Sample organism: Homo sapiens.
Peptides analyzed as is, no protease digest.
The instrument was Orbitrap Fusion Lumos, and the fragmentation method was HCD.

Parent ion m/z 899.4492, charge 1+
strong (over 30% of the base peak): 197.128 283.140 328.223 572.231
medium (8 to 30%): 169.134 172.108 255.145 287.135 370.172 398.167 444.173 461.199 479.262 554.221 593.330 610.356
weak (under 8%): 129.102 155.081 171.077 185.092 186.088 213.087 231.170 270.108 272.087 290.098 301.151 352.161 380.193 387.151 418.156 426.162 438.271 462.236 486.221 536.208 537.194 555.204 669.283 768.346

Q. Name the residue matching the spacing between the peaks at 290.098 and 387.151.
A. The difference is 97.053, which corresponds to proline (P), residue mass 97.053.

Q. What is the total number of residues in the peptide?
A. Residue count: 9.

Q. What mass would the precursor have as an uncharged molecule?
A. In daltons, 898.442, from (m/z − 1.00728) × 1.

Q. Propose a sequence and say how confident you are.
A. SSDPGQPVL
P(correct): 99%

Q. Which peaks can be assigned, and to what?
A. 231.170 = y2, 270.108 = DPG internal, 283.140 = PGQ internal, 290.098 = b3, 328.223 = y3, 380.193 = PGQP internal, 387.151 = b4, 398.167 = DPGQ internal, 426.162 = b5-18, 438.271 = y4-18, 444.173 = b5, 479.262 = PGQPV internal, 554.221 = b6-18, 555.204 = b6-17, 572.231 = b6, 593.330 = y6-17, 610.356 = y6, 669.283 = b7, 768.346 = b8

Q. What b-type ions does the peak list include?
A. b3, b4, b5, b6, b7 and b8.

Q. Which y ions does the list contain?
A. y2, y3 and y6.

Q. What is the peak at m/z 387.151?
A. Ion b4 is the peak at m/z 387.151: the first 4 residues (SSDP), charge 1+.

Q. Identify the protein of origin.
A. E3 ubiquitin-protein ligase RNF144B (RNF144B, Q7Z419), residues 134 to 142.